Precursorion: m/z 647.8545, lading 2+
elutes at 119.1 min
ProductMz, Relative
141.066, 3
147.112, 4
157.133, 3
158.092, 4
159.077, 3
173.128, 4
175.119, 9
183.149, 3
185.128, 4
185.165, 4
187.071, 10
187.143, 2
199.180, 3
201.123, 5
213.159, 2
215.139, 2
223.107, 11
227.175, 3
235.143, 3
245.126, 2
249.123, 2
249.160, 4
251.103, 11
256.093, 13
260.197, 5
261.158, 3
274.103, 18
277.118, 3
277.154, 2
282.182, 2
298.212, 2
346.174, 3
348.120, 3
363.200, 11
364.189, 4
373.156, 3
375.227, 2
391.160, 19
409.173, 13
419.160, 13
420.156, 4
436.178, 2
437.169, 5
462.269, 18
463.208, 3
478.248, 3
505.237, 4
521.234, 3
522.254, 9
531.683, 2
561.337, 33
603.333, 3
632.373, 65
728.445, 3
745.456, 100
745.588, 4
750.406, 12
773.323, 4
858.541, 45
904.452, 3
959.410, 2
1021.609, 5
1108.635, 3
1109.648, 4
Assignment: ADSYILAVVTSR (prob. 99%)
Modifications: none | Chemical formula: C57H95N15O19 | Calculated mass: 1293.6929 Da | Mass error: +1.2 ppm | Matched intensity: 78% | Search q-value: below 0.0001 | From protein: Uncharacterized protein (Bd2876, Q6MJA5) | Residues: 210-221 | Taxon: Bdellovibrio bacteriovorus | Observed mass: 1293.694 Da | Order taken from the database: A1-D2, T10-S11
Peak assignments:
int. LA-28 157.13
y1-17 158.09
a2 159.08
int. VT-28 173.13
y1 175.12
int. LA 185.13
b2 187.07
int. IL-28 199.18
int. VT 201.12
int. SY-28 223.11
int. IL 227.18
y2-17 245.13
int. YI-28 249.16
int. SY 251.10
b3-18 256.09
b3 274.10
int. YI 277.15
int. ILA 298.21
y3-17 346.17
y3 363.20
int. SYI 364.19
a4 409.17
b4-18 419.16
b4 437.17
y4 462.27
y5 561.34
y11-18^2 603.33
y6 632.37
y7 745.46
y8 858.54
y9 1021.61
y10 1108.64
y10+i 1109.65

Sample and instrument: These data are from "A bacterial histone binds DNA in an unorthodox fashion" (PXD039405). Experimental condition: organism: Bdellovibrio bacteriovorus; material: cells; extract: whole cell extract; method: Q Exactive, HCD, 120 min gradient. Digested with trypsin. The fragments were produced by HCD.